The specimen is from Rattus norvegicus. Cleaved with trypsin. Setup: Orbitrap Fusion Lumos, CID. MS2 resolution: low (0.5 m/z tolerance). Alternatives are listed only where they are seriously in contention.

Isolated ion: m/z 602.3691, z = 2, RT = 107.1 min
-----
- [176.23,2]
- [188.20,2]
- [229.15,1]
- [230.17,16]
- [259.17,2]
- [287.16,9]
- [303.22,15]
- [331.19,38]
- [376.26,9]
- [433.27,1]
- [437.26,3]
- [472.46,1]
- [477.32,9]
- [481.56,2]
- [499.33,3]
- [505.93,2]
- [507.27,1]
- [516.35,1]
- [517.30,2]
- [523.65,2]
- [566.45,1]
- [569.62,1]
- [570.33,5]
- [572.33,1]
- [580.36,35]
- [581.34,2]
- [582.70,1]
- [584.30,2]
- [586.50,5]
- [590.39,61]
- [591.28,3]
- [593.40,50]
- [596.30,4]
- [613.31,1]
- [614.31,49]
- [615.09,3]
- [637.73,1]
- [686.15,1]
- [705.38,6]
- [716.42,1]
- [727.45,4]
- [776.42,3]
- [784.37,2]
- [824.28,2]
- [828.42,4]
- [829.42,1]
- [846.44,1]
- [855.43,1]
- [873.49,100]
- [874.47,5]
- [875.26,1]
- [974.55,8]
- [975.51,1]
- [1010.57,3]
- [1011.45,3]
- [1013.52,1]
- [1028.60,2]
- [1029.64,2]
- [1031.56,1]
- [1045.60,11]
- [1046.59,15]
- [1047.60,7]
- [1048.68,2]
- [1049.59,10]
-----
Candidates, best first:
  [TMT6plex]-TPADLTK[TMT6plex] - 0.99
PTMs: a TMT 6/10/11-plex tag on the N-terminus and a TMT 6/10/11-plex tag on K7
Theoretical neutral mass: 1202.7276 Da
Order not shown by the fragments: none
Peak labels:
-----
- [176.23,2] [?]
- [188.20,2] [?]
- [229.15,1] [?]
- [230.17,16] [?]
- [259.17,2] [?]
- [287.16,9] [?]
- [303.22,15] [a1]
- [331.19,38] [b1]
- [376.26,9] [y1]
- [433.27,1] [?]
- [437.26,3] [y6²⁺]
- [472.46,1] [?]
- [477.32,9] [y2]
- [481.56,2] [?]
- [499.33,3] [b3]
- [505.93,2] [?]
- [507.27,1] [?]
- [516.35,1] [?]
- [517.30,2] [?]
- [523.65,2] [?]
- [566.45,1] [?]
- [569.62,1] [?]
- [570.33,5] [?]
- [572.33,1] [?]
- [580.36,35] [?]
- [581.34,2] [?]
- [582.70,1] [?]
- [584.30,2] [?]
- [586.50,5] [?]
- [590.39,61] [y3]
- [591.28,3] [y3 iso1]
- [593.40,50] [parent-H2O²⁺]
- [596.30,4] [b4-H2O]
- [613.31,1] [?]
- [614.31,49] [b4]
- [615.09,3] [?]
- [637.73,1] [?]
- [686.15,1] [?]
- [705.38,6] [y4]
- [716.42,1] [?]
- [727.45,4] [b5]
- [776.42,3] [y5]
- [784.37,2] [?]
- [824.28,2] [?]
- [828.42,4] [b6]
- [829.42,1] [b6 iso1]
- [846.44,1] [?]
- [855.43,1] [?]
- [873.49,100] [y6]
- [874.47,5] [y6 iso1]
- [875.26,1] [?]
- [974.55,8] [?]
- [975.51,1] [?]
- [1010.57,3] [?]
- [1011.45,3] [?]
- [1013.52,1] [?]
- [1028.60,2] [?]
- [1029.64,2] [?]
- [1031.56,1] [?]
- [1045.60,11] [?]
- [1046.59,15] [?]
- [1047.60,7] [?]
- [1048.68,2] [?]
- [1049.59,10] [?]
-----